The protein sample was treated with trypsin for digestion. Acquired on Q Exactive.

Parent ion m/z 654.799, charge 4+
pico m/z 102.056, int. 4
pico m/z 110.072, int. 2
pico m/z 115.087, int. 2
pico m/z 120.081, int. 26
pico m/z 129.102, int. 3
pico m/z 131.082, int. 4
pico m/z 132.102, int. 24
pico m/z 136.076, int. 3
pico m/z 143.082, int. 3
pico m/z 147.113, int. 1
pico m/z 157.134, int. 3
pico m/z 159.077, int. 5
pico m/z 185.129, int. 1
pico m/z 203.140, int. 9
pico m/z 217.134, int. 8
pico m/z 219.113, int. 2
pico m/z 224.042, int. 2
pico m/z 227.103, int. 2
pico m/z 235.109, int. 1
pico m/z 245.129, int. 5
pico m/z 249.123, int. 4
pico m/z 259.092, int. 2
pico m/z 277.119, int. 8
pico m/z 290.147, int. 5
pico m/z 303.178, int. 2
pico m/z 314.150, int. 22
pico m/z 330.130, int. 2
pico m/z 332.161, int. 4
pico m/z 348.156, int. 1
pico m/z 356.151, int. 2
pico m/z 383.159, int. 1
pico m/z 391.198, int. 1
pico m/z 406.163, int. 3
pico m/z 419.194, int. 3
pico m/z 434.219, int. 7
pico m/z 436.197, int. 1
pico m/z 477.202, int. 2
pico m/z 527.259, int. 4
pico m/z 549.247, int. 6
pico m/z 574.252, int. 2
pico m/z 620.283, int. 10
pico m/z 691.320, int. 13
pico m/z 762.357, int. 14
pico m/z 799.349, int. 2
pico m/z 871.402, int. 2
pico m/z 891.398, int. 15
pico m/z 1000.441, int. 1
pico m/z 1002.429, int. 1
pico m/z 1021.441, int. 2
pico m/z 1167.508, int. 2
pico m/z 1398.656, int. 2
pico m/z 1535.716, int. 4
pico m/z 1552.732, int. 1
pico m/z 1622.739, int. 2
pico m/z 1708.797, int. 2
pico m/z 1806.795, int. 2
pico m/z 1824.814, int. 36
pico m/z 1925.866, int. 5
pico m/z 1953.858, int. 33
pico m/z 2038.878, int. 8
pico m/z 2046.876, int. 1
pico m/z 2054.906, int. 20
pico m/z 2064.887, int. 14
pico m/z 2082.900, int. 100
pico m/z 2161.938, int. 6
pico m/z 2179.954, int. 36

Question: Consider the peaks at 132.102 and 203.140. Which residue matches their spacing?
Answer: Observed difference: 71.038. Matching residue: alanine (A). Residue mass: 71.037.

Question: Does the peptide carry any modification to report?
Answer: No, none to report.

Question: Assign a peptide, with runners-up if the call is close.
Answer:
  GTRPDTNEEIERHSSDEEPFSAL (confident)

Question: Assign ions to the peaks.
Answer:
ion	m/z
imm(E)	102.056
imm(H)	110.072
imm(F)	120.081
a2	131.082
y1	132.102
b2	159.077
y2-H2O	185.129
y2	203.140
int(PF-CO)	217.134
int(EP)	227.103
int(FS)	235.109
int(PF)	245.129
int(EE)	259.092
int(PFS-H2O)	314.150
int(PFS)	332.161
b8++	436.197
b5	527.259
b12-NH3++	691.320
b9	1000.441
b12	1398.656
b13	1535.716
b16-H2O	1806.795
b16	1824.814
a17	1925.866
b17	1953.858
a18	2054.906
b18-H2O	2064.887
b18	2082.900
b19-H2O	2161.938
b19	2179.954